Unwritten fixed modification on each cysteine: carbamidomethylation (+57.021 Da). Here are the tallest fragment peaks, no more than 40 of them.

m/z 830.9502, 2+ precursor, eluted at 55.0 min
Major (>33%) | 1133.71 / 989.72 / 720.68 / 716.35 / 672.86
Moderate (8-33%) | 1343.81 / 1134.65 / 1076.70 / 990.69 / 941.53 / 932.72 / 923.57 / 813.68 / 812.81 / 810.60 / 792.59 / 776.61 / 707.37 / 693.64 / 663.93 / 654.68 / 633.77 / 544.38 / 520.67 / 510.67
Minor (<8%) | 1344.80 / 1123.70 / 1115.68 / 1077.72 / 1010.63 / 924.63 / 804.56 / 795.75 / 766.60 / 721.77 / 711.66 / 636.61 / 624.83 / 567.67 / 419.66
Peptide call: ETSPLGSGVLSITMLR - firm
Intensity explained: 75%
Bonds covered: 10 of 15
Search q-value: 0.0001
Ions assigned: {"672.86": "y(13)++", "1133.71": "y(11)", "720.68": "y(6)", "716.35": "y(14)++", "989.72": "y(9)", "520.67": "y(4)", "1076.70": "y(10)", "1134.65": "y(11) 13C", "810.60": "b(9)-H2O", "633.77": "y(5)", "923.57": "b(10)-H2O", "990.69": "y(9) 13C", "941.53": "b(10)", "932.72": "y(8)", "1343.81": "y(13)", "721.77": "y(6) 13C", "1077.72": "y(10) 13C", "924.63": "b(10)-H2O 13C", "1123.70": "b(12)-H2O", "711.66": "b(8)-H2O", "766.60": "y(15)++", "1344.80": "y(13) 13C", "1010.63": "b(11)-H2O", "1115.68": "y(11)-H2O"}

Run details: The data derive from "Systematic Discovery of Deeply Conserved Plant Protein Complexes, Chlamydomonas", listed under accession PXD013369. The sample was sourced from Chlamydomonas reinhardtii. Protein cleavage by trypsin. Ion dissociation was performed by CID. Fragment masses are of low resolution, good to about 0.5 m/z.